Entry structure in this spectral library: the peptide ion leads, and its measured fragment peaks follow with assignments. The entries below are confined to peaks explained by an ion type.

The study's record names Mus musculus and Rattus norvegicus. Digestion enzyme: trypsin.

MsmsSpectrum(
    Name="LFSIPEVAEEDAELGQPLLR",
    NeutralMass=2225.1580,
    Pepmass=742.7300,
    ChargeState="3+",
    peak_list=[(101.071, 8, "Q immonium"), (102.055, 14, "E immonium"), (120.081, 41, "F immonium"), (171.113, 10, "int VA"), (173.128, 11, "int SI-CO"), (175.119, 30, "y(1)"), (199.107, 9, "int PE-CO"), (201.087, 12, "int AE"), (201.122, 9, "int SI"), (227.102, 21, "int PE"), (229.117, 8, "int EV"), (233.165, 22, "a(2)"), (261.159, 21, "b(2)"), (300.155, 9, "int EVA"), (326.170, 21, "int PEV"), (330.180, 38, "b(3)-H2O"), (348.190, 22, "b(3)"), (443.265, 11, "b(4)-H2O"), (481.313, 10, "y(4)-NH3"), (498.339, 61, "y(4)"), (626.399, 14, "y(5)"), (655.299, 11, "int PEVAEE"), (683.417, 100, "y(6)"), (796.504, 40, "y(7)"), (925.548, 29, "y(8)"), (996.580, 9, "y(9)"), (1111.597, 11, "y(10)"), (1440.737, 9, "y(13)")]
)
Match confidence: firm, 99%

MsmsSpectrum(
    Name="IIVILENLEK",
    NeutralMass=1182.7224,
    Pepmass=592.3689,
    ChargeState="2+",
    peak_list=[(102.055, 4, "E immonium"), (129.102, 15, "y(1)-H2O"), (130.086, 6, "y(1)-NH3"), (147.113, 10, "y(1)"), (185.164, 21, "int IV-CO"), (199.180, 100, "a(2)"), (213.159, 12, "int IV"), (227.175, 67, "b(2)"), (243.133, 4, "int LE"), (244.092, 4, "int EN"), (258.144, 4, "y(2)-H2O"), (276.155, 4, "y(2)"), (326.243, 22, "b(3)"), (357.175, 10, "int LEN"), (389.239, 6, "y(3)"), (439.325, 3, "b(4)"), (470.259, 8, "int ILEN"), (503.280, 13, "y(4)"), (614.312, 4, "y(5)-H2O"), (632.322, 16, "y(5)"), (745.406, 40, "y(6)"), (858.490, 39, "y(7)"), (957.558, 68, "y(8)"), (1070.639, 7, "y(9)")]
)
Match confidence: firm, 99%

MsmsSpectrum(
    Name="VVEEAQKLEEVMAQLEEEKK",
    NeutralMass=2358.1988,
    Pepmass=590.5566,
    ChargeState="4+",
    peak_list=[(101.071, 15, "Q immonium"), (102.055, 18, "E immonium"), (104.053, 28, "M immonium"), (129.102, 35, "y(1)-H2O"), (130.086, 6, "y(1)-NH3"), (147.112, 15, "y(1)"), (171.149, 100, "a(2)"), (199.144, 36, "b(2)"), (200.102, 11, "int AQ"), (201.123, 20, "int VE-CO"), (215.139, 9, "int LE-CO"), (229.117, 7, "int VE"), (231.096, 8, "int EE-CO"), (241.082, 7, "int EE-H2O"), (243.132, 12, "int LE"), (259.091, 16, "int EE"), (275.206, 15, "y(2)"), (358.160, 7, "int VEE"), (404.248, 7, "y(3)"), (443.730, 11, "y(7)-NH3(2+)"), (487.759, 11, "y(8)(2+)"), (533.289, 9, "y(4)"), (553.279, 9, "y(9)(2+)"), (662.330, 23, "y(5)"), (721.019, 9, "y(18)(3+)"), (775.414, 32, "y(6)"), (886.450, 13, "y(7)-NH3"), (903.476, 17, "y(7)"), (974.510, 36, "y(8)"), (1105.545, 19, "y(9)"), (1106.563, 8, "y(9) iso1")]
)
Match confidence: firm, 99%

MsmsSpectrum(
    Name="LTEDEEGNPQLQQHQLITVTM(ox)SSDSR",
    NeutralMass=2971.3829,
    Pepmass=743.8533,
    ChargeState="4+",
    peak_list=[(173.128, 18, "int TV-CO"), (187.143, 40, "a(2)"), (197.128, 20, "b(2)-H2O"), (201.122, 14, "int TV"), (215.139, 35, "b(2)"), (226.118, 28, "int PQ"), (249.090, 13, "int TM(ox)"), (262.150, 100, "y(2)"), (400.166, 42, "y(7)(2+)"), (459.207, 10, "b(4)"), (464.209, 22, "y(4)"), (551.240, 96, "y(5)"), (634.275, 36, "y(6)-CH4SO"), (698.276, 62, "y(6)"), (717.297, 14, "b(6)"), (735.322, 54, "y(7)-CH4SO"), (799.322, 92, "y(7)"), (870.339, 11, "b(8)-H2O"), (871.331, 15, "b(8)-NH3"), (888.354, 25, "b(8)"), (898.385, 22, "y(8)"), (922.428, 10, "b(16)-NH3(2+)"), (930.463, 13, "y(16)(2+)"), (930.950, 22, "y(16)(2+) iso1"), (935.439, 28, "y(9)-CH4SO"), (999.437, 41, "y(9)"), (1011.023, 11, "y(18)-CH4SO(2+)"), (1028.996, 10, "b(18)-H2O(2+)"), (1043.021, 26, "y(18)(2+)")]
)
Match confidence: firm, 99%